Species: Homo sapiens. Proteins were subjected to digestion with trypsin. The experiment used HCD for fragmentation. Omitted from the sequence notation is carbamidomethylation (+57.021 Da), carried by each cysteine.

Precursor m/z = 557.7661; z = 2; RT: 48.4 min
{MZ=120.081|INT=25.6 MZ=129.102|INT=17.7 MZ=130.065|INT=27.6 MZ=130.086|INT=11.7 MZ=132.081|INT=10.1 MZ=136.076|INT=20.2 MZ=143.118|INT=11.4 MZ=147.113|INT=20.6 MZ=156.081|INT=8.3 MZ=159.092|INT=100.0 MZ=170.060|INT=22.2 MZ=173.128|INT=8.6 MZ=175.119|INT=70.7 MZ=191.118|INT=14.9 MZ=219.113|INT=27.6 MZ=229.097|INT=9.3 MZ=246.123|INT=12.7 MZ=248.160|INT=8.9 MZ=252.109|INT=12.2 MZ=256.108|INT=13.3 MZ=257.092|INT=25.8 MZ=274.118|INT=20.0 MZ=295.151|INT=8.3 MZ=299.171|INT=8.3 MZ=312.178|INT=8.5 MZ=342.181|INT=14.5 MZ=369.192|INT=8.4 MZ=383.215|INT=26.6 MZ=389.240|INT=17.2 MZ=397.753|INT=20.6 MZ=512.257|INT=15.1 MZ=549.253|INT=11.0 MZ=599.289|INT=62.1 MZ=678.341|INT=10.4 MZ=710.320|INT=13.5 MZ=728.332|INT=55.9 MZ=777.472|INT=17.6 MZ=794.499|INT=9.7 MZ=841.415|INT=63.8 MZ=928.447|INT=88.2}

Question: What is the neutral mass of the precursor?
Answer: Using (m/z − 1.00728) × 2, the mass is 1113.518 Da.

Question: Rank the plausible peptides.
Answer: WSLQ(+0.98)SEAHR, very high, 99%

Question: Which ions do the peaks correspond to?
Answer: y1 175.119, y2 312.178, y3 383.215, y4 512.257, y5 599.289, y6 728.332, y7 841.415, y8 928.447, b2 274.118, y2-NH3 295.151, y6-H2O 710.320, b2-H2O 256.108, b3-H2O 369.192, a2 246.123, p-NH3++ 549.253, imm. W 159.092

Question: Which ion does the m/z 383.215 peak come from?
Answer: The ion y3 gives the peak at m/z 383.215; it corresponds to the last 3 residues (AHR), charge 1+.

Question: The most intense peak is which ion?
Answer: The signal at m/z 159.092 is annotated imm. W: the immonium ion of tryptophan.

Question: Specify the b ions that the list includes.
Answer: b2.

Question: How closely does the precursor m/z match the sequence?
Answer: Against the calculated m/z of 557.7674, the error is -2.4 ppm.